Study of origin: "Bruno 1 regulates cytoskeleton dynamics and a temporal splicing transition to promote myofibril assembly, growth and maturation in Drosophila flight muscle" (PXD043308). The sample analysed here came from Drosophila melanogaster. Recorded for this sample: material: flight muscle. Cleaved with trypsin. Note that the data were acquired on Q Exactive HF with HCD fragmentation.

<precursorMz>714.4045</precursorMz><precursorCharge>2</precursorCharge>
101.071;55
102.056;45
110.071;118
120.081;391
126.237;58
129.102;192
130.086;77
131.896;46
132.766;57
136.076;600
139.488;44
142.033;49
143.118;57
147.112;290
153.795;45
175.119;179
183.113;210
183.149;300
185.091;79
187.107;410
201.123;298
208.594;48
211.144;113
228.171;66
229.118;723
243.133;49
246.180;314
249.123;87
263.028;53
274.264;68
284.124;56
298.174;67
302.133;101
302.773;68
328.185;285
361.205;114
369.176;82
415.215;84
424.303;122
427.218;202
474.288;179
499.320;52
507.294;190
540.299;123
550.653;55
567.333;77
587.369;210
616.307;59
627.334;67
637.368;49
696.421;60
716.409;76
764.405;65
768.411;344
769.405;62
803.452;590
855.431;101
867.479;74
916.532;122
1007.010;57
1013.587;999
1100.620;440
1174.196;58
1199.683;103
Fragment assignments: 147.112 is y1 +K | 246.180 is y2 +V | 361.205 is y3 +D | 474.288 is y4 +I | 587.369 is y5 +I | 716.409 is y6 +E | 803.452 is y7 +S | 916.532 is y8 +I | 1013.587 is y9 +P | 507.294 is y9²⁺ | 1100.620 is y10 +S | 1199.683 is y11 +V | 229.118 is b2 +LD | 328.185 is b3 +V | 415.215 is b4 +S | 129.102 is y1-H2O | 130.086 is y1-NH3 | 228.171 is y2-H2O | 201.123 is a2 | 183.149 is int. PI-CO | 185.091 is int. SP | 187.107 is int. VS | 211.144 is int. PI | 243.133 is int. EI | 284.124 is int. DVS-H2O | 298.174 is int. SPI | 302.133 is int. DVS | 427.218 is int. PISE | 540.299 is int. PISEI | 102.056 is imm(E)
Putative IDs:
  LDVSPISEIIDVK (confidence 99%)
PTMs: none | Elemental formula: C64H110N14O22 | Calculated mass: 1426.7919 Da | Precursor mass error: +1.8 ppm | Share of listed intensity explained: 66% | Bonds covered: 11 of 12 | Observed mass: 1426.794 Da